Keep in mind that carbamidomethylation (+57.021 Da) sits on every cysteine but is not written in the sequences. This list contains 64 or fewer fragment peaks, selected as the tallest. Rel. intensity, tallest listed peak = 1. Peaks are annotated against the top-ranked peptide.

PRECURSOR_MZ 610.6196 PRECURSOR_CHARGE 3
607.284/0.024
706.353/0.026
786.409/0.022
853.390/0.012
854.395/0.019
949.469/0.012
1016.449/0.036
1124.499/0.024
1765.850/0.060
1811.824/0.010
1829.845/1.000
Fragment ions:
y5	607.28
y6 +V	706.35
y7 +M[+15.9949]	853.39
y8 +Y	1016.45
b8	1124.50
p	1829.85
First choice: HKQCFLYM[+15.9949]VCQTAK
Conf.: very likely
Alternative assignments: none
Formula: C79H124N22O22S3
Calculated mass: 1828.8423 Da
Mass error: -2.9 ppm
Bond coverage: 4 of 13
Taxon: Mus musculus
Order not fixed by the main ion series: H1-L6, C10-K14

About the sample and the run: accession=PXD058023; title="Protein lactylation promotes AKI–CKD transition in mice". Sampled organism(s): Mus musculus. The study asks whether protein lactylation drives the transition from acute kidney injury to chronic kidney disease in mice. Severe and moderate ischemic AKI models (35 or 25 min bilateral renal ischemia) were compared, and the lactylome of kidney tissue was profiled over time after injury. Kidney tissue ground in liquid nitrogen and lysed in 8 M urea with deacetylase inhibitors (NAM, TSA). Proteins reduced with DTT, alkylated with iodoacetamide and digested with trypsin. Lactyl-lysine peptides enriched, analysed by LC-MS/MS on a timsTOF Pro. Sample details: material: kidney. The peptides result from digestion with trypsin. Spectrometer: timsTOF Pro. Peaks come from MaxQuant's processed lists, in which most multiply charged fragments are given as 1+.